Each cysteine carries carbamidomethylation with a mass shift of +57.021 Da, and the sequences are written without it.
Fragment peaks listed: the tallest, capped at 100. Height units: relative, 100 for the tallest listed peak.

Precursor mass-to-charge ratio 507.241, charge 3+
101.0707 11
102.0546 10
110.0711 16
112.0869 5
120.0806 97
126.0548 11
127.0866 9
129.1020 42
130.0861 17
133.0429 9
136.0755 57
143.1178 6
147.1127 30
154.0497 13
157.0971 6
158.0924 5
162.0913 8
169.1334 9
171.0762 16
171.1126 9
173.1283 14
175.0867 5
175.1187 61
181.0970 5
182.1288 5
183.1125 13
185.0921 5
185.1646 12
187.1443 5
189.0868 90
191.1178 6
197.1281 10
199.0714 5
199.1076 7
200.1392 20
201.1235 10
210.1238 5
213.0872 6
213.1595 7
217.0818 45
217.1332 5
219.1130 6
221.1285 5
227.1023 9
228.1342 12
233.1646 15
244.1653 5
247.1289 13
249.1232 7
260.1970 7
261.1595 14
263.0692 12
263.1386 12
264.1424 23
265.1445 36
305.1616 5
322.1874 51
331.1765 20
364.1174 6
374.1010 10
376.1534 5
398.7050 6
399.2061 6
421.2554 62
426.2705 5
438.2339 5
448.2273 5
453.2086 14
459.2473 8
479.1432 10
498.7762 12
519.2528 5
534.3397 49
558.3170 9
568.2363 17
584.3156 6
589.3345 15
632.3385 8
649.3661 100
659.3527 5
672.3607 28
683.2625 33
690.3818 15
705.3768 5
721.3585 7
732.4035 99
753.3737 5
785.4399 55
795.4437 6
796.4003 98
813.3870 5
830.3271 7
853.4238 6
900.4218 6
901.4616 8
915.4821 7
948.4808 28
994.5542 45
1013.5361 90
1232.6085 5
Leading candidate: KPVTYTFDDYDR
Estimated confidence: 0.99
Molecular formula: C69H98N16O23; Cleavages seen: 7 of 11
What each peak is: y1 = 175.1187 | y3 = 453.2086 | y4 = 568.2363 | y5 = 683.2625 | y6 = 830.3271 | b4 = 426.2705 | b5 = 589.3345 | b6 = 690.3818 | y1-NH3 = 158.0924 | imm R-NH3 = 112.0869 | imm F = 120.0806 | imm Y = 136.0755

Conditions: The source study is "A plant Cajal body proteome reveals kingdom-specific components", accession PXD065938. Origin (species): Nicotiana benthamiana. Sample conditions: material: leaf nuclear fractions and isolated Cajal bodies; extract: fluorescence-activated sorted nuclei and particles, crosslink reversed; method: label-free, Orbitrap Exploris 480, top20 HCD; pooled peak list. Cleavage enzyme: trypsin. Processing: isotope clusters collapsed and converted to charge 1; other peaks left as measured.